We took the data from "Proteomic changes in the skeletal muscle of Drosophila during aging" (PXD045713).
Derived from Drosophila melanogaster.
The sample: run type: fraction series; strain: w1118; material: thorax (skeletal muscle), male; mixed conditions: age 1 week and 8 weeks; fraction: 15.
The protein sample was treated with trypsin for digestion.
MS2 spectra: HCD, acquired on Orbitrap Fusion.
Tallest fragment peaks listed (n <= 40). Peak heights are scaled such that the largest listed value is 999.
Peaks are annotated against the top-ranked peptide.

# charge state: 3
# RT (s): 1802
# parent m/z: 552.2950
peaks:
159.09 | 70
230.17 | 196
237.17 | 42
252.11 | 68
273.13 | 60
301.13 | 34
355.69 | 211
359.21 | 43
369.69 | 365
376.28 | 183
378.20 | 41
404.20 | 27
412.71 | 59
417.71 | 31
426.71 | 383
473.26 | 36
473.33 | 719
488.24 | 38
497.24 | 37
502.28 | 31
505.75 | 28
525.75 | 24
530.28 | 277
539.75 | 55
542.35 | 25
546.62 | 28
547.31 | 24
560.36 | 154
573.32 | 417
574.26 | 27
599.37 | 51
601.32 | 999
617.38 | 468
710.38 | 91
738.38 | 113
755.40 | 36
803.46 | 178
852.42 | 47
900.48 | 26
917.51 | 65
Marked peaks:
159.09 immonium W
230.17 tag ion
237.17 y2++
252.11 int HN
273.13 int NW-CO
301.13 int NW
359.21 b1+
369.69 b6++
376.28 y1+
417.71 b7-H2O++
426.71 b7++
473.26 b3+
473.33 y2+
502.28 a4+
530.28 b4+
539.75 b9-NH3++
542.35 y3-H2O+
546.62 prec-NH3+++
560.36 y3+
573.32 a5+
599.37 y4-H2O+
601.32 b5+
617.38 y4+
710.38 a6+
738.38 b6+
803.46 y5+
852.42 b7+
900.48 y6-NH3+
917.51 y6+
Top candidate: [TMT6plex]-EGGGAHNWGSPK[TMT6plex], probability 0.99
Chemical formula: C67[13C]8H113N19[15N]2O21
Precursor mass error: +0.2 ppm
Neutral mass: 1653.863 Da
Order not shown by the fragments: none